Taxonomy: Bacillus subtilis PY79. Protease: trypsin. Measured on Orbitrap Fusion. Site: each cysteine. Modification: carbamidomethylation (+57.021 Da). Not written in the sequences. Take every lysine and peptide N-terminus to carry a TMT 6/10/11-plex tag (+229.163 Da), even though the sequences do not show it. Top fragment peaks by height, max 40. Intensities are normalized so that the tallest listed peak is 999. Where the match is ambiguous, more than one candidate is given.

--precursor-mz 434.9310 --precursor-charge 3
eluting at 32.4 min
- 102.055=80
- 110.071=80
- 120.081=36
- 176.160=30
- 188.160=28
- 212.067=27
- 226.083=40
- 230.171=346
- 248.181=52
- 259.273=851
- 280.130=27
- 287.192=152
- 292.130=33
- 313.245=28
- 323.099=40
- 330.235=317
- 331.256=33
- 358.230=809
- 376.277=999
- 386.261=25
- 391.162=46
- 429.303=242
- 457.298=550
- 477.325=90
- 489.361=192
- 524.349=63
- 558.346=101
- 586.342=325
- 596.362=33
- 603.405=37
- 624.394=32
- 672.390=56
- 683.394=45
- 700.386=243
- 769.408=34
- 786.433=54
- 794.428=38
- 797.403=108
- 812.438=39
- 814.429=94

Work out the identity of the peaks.
immonium E 102.06
intact tag 230.17
b1 287.19
a2 330.24
b2 358.23
y1 376.28
a3 429.30
b3 457.30
y2 489.36
a4 558.35
b4 586.34
y3 603.41
a5 672.39
b5 700.39
a6 786.43
b6-NH3 797.40
b6 814.43

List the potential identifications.
1) GAVENNLK [99%]

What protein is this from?
Probable spore germination lipoprotein YhcN (yhcN, P54598), residues 121 to 128.

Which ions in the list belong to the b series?
b1, b2, b3, b4, b5 and b6.

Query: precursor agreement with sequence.
Expected m/z 434.9309; deviation +0.2 ppm.

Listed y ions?
y1, y2 and y3.